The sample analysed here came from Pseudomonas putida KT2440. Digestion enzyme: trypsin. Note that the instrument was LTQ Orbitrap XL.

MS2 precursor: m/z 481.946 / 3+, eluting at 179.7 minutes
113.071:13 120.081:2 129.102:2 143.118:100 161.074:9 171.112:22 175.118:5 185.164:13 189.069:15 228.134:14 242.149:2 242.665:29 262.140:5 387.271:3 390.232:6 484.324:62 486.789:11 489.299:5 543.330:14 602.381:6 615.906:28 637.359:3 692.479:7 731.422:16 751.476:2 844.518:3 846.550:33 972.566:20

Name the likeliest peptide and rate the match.
GLGMLGAIELVKDK (prob. 0.99)

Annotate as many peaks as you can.
129.102 is y(1)-H2O, 143.118 is a(2), 161.074 is int. GM-CO, 171.112 is b(2), 189.069 is int. GM, 228.134 is b(3), 242.149 is int. LGA, 262.140 is y(2), 390.232 is y(3), 486.789 is y(9)^2, 489.299 is y(4), 543.330 is y(10)^2, 602.381 is y(5), 637.359 is y(12)^2, 731.422 is y(6), 844.518 is y(7), 972.566 is y(9)
Apparently also in the isolation window: LVLRPLPGLPVIR, 3+, precursor 481.66. Ions: 175.118 is y(1), 387.271 is y(3), 484.324 is y(4), 692.479 is b(6), 751.476 is y(7), 846.550 is b(8)